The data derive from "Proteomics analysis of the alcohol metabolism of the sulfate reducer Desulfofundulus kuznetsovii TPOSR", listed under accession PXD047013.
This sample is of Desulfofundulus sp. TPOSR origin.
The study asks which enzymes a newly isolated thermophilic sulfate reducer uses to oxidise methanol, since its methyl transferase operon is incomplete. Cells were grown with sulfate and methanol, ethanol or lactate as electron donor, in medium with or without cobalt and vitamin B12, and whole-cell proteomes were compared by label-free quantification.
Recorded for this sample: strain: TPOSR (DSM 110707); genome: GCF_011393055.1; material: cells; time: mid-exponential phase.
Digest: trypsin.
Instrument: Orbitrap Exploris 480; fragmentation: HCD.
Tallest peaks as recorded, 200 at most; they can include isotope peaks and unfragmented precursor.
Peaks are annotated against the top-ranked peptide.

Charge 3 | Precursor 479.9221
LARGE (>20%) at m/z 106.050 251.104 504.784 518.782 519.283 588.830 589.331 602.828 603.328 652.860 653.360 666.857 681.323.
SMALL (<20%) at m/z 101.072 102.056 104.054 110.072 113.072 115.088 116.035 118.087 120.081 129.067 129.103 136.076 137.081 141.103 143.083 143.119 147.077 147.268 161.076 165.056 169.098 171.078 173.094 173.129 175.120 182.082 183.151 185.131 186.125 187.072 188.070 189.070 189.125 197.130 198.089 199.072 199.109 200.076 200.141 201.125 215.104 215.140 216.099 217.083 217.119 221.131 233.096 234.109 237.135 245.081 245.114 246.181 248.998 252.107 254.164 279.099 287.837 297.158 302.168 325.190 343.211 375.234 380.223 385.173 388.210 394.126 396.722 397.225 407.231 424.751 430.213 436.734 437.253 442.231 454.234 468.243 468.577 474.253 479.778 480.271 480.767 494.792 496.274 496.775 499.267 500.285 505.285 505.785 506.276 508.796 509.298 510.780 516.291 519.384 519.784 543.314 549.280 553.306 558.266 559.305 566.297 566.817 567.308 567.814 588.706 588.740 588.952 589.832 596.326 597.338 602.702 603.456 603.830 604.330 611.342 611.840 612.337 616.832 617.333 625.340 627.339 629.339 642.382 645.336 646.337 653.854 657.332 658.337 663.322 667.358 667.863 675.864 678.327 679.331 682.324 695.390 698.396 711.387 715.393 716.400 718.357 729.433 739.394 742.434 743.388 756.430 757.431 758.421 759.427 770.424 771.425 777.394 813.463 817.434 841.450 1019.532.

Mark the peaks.
mz,ion
518.782,b9++
602.828,b11++
603.328,b11++ isotope
519.283,b9++ isotope
106.050,y1+
666.857,b12++
101.072,imm. Q
667.358,b12++ isotope
217.083,y2-NH3+
603.830,b11++ 2nd isotope
519.784,b9++ 2nd isotope
567.308,b10++
120.081,imm. F
216.099,y2-H2O+
567.814,b10++ isotope
1019.532,b9-NH3+
396.722,b7++
161.076,a2+
667.863,b12++ 2nd isotope
604.330,b11++ 3rd isotope
617.333,y11-NH3++ isotope
616.832,y11-NH3++
385.173,y4-NH3+
104.054,imm. M
297.158,int. PAQ
189.070,b2+
397.225,b7++ isotope
388.210,b7-NH3++
436.734,b8-NH3++
234.109,y2+

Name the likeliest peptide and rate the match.
GMPRPRPPFPAQS
Match probability: 0.99
Alternative assignments: none in contention

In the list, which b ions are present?
b2, b7, b9, b10, b11 and b12.

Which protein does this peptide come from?
NADH-quinone oxidoreductase subunit F (SAMN02745219_02957, A0A1M6KRM0, Desulfofundulus thermosubterraneus), residues 328 to 340.